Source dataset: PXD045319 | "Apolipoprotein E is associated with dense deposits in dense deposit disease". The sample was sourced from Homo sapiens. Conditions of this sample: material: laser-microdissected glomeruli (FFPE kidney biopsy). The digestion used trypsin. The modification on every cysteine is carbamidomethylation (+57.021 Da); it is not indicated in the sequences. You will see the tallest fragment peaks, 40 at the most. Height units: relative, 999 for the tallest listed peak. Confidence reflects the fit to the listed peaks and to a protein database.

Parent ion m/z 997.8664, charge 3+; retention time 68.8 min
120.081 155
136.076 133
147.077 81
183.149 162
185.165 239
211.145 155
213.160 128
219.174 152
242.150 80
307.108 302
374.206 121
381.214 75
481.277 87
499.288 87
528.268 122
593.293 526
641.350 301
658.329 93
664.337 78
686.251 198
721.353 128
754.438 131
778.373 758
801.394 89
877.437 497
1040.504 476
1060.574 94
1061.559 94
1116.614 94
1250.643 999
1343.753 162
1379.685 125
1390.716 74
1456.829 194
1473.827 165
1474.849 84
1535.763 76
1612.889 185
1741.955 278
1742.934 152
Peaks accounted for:
m/z 381.214: y3 +FSK
m/z 593.293: y5 +PD
m/z 664.337: y6 +A
m/z 721.353: y7 +G
m/z 778.373: y8 +G
m/z 877.437: y9 +V
m/z 1040.504: y10 +Y
m/z 1250.643: y12 +PL
m/z 1379.685: y13 +E
m/z 1535.763: y14 +K[+27.9949]
m/z 213.160: b2 +VL
m/z 1116.614: b11
m/z 1343.753: b13 +LN
m/z 1456.829: b14 +L
m/z 1612.889: b15 +K[+27.9949]
m/z 1741.955: b16 +E
m/z 185.165: a2
m/z 183.149: internal PL-CO
m/z 211.145: internal PL
m/z 374.206: internal PLY
m/z 120.081: Imm-F
m/z 136.076: Imm-Y
Top candidate: VLGESPVPHTVLNLK[+27.9949]EPLYVGGAPDFSK - 40%